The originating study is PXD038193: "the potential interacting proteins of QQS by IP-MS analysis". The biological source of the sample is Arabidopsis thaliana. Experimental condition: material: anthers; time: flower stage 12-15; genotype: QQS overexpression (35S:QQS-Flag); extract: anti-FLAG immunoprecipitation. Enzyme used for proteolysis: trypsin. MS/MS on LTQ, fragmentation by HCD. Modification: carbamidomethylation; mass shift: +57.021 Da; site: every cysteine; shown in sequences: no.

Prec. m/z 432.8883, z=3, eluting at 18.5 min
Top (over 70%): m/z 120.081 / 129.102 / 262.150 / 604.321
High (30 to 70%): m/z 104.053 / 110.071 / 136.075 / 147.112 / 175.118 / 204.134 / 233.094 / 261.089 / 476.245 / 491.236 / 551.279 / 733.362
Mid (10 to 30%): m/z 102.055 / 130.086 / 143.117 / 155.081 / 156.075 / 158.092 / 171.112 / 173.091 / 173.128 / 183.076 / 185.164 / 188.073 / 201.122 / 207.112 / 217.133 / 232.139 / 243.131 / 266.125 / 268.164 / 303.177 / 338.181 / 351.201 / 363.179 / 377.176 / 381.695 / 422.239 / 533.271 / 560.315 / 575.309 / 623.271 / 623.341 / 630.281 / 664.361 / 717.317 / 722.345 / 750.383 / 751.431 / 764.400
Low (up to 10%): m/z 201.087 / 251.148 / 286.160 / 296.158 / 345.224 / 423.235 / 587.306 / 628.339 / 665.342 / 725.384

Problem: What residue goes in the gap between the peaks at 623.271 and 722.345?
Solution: The gap amounts to 99.074; the matching residue is valine (V) at residue mass 99.068.

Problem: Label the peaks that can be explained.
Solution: 175.118 = y1 | 262.150 = y2 | 377.176 = y3 | 476.245 = y4 | 575.309 = y5 | 266.125 = b3 | 623.271 = b6 | 722.345 = b7 | 158.092 = y1-NH3 | 102.055 = immonium E | 110.071 = immonium H

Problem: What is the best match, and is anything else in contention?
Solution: AGHIEDVVVDSR - confident

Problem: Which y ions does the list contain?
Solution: y1, y2, y3, y4 and y5.

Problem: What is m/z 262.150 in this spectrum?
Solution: The m/z 262.150 peak is y2, meaning the last 2 residues (SR), charge 1+.